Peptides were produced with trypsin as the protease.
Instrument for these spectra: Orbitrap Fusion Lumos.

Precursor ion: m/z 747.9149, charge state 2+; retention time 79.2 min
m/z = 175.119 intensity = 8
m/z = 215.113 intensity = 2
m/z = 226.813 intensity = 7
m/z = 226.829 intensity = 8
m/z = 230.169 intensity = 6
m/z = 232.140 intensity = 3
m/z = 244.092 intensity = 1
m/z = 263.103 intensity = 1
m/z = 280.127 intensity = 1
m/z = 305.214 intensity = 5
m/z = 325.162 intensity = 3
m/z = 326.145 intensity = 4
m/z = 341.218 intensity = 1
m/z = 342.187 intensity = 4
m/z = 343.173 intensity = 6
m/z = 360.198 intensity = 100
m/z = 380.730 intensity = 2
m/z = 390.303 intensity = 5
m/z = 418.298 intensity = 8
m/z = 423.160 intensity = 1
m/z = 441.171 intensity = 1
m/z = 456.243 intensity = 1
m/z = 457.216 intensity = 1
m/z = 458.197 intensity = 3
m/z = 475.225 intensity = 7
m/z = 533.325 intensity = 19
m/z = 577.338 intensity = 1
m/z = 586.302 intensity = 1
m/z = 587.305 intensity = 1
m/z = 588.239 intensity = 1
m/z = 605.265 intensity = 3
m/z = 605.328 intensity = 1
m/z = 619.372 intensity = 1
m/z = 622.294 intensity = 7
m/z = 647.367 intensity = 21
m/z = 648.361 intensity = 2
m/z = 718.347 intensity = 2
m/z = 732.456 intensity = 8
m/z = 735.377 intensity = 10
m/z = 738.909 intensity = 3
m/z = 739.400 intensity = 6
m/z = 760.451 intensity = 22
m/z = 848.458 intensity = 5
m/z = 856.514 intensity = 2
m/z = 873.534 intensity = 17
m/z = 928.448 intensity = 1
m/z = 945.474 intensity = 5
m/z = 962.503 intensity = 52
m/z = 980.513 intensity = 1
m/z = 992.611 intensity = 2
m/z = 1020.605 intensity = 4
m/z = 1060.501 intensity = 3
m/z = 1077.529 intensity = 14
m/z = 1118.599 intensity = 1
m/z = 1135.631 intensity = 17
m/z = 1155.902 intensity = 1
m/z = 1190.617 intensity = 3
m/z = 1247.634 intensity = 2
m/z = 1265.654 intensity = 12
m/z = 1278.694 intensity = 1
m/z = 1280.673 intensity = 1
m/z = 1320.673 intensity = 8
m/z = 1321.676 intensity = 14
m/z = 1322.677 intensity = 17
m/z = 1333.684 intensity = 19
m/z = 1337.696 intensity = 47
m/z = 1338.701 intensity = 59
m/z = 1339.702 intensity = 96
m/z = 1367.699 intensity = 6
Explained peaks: 175.119 (y1) | 215.113 (y2-NH3) | 232.140 (y2) | 244.092 (DQ internal) | 263.103 (FD internal) | 305.214 (cleaved tag) | 341.218 (NIL internal) | 342.187 (y3-H2O) | 343.173 (y3-NH3) | 360.198 (y3) | 390.303 (a1) | 418.298 (b1) | 456.243 (DNIL internal) | 457.216 (y4-H2O) | 458.197 (y4-NH3) | 475.225 (y4) | 533.325 (b2) | 605.265 (y5-NH3) | 619.372 (a3) | 622.294 (y5) | 647.367 (b3) | 718.347 (y6-NH3) | 732.456 (a4) | 735.377 (y6) | 738.909 (parent-H2O 2+) | 739.400 (parent-NH3 2+) | 760.451 (b4) | 848.458 (y7) | 856.514 (b5-NH3) | 873.534 (b5) | 945.474 (y8-NH3) | 962.503 (y8) | 992.611 (a6) | 1020.605 (b6) | 1060.501 (y9-NH3) | 1077.529 (y9) | 1118.599 (b7-NH3) | 1135.631 (b7)
Interpretation: [+304.2071]-LDNILFDQGR (prob. 99%)
Monoisotopic mass: 1493.8163 Da
Share of listed intensity explained: 54%
Bonds covered: 9 of 9
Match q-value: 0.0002